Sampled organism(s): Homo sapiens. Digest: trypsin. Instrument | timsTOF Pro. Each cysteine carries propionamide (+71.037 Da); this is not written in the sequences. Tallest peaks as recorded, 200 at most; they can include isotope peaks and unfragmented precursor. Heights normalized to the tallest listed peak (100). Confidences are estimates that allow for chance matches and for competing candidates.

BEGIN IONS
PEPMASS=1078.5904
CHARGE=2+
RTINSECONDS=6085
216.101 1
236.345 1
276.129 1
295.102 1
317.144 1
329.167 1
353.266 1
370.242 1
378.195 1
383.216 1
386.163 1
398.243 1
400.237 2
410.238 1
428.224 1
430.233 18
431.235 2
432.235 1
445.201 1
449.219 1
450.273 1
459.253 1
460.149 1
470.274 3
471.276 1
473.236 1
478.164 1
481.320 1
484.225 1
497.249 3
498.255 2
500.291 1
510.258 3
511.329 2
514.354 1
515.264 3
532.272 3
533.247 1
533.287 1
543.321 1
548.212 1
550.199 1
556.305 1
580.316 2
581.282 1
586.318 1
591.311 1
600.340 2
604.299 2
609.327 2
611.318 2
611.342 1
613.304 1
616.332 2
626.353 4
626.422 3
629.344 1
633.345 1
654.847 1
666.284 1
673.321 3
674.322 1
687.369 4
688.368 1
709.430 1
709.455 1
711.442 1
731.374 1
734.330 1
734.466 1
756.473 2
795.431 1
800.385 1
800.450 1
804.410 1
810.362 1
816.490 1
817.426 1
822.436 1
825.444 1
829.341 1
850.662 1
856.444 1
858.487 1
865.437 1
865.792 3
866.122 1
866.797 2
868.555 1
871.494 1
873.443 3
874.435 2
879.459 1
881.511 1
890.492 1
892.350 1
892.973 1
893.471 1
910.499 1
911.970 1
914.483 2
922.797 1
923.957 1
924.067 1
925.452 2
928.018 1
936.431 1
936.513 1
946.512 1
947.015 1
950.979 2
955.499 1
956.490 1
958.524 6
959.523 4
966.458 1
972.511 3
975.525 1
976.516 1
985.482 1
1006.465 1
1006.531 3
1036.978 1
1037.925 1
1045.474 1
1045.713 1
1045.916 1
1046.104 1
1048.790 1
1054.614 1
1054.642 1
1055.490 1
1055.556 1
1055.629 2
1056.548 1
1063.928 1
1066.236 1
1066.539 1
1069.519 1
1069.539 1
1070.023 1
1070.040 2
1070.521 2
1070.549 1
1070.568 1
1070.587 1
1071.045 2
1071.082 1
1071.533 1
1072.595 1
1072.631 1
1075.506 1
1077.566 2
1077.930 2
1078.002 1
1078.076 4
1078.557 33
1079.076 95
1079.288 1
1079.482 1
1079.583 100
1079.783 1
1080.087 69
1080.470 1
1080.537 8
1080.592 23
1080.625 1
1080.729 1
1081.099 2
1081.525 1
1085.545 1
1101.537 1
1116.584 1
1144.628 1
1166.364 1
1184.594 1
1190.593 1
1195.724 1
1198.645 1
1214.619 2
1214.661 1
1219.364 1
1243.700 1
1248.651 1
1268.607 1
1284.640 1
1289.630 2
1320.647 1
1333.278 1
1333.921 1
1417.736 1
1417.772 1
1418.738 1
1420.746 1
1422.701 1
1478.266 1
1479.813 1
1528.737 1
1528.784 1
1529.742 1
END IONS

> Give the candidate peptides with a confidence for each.
IGNILDLCTALSALSGIPADK
Confidence: secure, 99%

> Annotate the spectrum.
y4 at 430.233 | y5 at 543.321 | y6 at 600.340 | y7 at 687.369 | y8 at 800.450 | y9 at 871.494 | y10 at 958.524 | y13 at 1243.700 | y14 at 1417.736 | y18^2 at 936.513 | b4 at 398.243 | b5 at 511.329 | b6 at 626.353 | b11 at 1198.645 | y18-NH3^2 at 928.018 | b6-NH3 at 609.327 | y4 isotope at 431.235 | y4 2nd isotope at 432.235 | y7 isotope at 688.368 | y10 isotope at 959.523 | y14 isotope at 1418.738
Likely also present: WAGLSIGQEIEVSLYTFDK (2+, m/z 1078.55): y4 at 510.258 | b5 at 515.264 | y5 at 673.321 | y7 at 873.443 | y8 at 972.511 | b10 at 1055.556 | b11 at 1184.594